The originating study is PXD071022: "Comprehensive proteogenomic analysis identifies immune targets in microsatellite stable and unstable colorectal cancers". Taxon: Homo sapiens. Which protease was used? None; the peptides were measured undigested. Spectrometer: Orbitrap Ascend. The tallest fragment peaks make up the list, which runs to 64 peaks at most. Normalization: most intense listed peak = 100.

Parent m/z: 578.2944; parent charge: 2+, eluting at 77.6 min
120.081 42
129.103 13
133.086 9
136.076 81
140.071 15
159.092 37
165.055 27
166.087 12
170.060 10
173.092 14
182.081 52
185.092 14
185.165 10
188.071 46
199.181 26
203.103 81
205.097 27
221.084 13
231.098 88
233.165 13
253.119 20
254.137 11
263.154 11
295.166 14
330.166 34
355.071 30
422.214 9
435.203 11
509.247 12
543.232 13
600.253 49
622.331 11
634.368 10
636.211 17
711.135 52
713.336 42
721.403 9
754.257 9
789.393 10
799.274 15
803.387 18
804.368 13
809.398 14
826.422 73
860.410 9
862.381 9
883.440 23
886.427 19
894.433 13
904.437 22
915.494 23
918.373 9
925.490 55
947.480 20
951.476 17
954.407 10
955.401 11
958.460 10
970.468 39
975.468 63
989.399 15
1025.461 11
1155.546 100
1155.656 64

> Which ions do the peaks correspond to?
W immonium 159.09, a2 203.10, y1 205.10, b2 231.10, b3 330.17, int. LGHN 422.21, y4 543.23, y5 600.25, y6 713.34, y7-NH3 809.40, y7 826.42, y8 925.49

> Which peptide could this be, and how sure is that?
TEVLLGHNSW
Probability correct: 0.99

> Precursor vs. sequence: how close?
Theory gives m/z 578.2933; the error is then +1.9 ppm.

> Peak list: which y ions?
y1, y4, y5, y6, y7 and y8.